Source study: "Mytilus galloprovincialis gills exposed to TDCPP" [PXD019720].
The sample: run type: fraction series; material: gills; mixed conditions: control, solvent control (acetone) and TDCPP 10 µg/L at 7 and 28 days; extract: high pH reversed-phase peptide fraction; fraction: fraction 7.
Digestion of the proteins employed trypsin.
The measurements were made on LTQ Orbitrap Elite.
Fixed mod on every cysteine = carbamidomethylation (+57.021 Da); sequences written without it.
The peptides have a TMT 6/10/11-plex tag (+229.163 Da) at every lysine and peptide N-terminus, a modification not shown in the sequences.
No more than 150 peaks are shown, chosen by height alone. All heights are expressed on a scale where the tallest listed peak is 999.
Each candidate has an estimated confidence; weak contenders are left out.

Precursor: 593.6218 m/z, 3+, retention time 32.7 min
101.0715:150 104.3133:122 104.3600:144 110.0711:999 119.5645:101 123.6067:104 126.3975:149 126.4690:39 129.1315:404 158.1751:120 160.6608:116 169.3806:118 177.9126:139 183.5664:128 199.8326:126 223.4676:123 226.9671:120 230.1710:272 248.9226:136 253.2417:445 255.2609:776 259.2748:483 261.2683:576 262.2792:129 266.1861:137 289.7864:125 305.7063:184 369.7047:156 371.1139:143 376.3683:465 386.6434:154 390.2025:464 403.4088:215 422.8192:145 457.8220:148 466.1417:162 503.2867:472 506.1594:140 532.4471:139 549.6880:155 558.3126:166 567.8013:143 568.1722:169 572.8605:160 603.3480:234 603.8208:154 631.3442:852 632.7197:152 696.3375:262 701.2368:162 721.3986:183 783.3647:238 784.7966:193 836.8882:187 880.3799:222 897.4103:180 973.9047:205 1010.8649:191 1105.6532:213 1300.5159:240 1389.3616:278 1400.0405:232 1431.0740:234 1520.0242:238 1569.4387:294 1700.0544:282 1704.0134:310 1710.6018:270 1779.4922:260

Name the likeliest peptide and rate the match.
{"CLQHNNSCCK": 0.99}

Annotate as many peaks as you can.
101.07 -> Q immonium, 110.07 -> H immonium, 129.13 -> reporter, 230.17 -> intact tag, 390.20 -> b1, 503.29 -> b2, 603.35 -> a3, 631.34 -> b3, 696.34 -> y3, 783.36 -> y4, 880.38 -> y5-NH3, 897.41 -> y5

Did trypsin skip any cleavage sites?
It has none.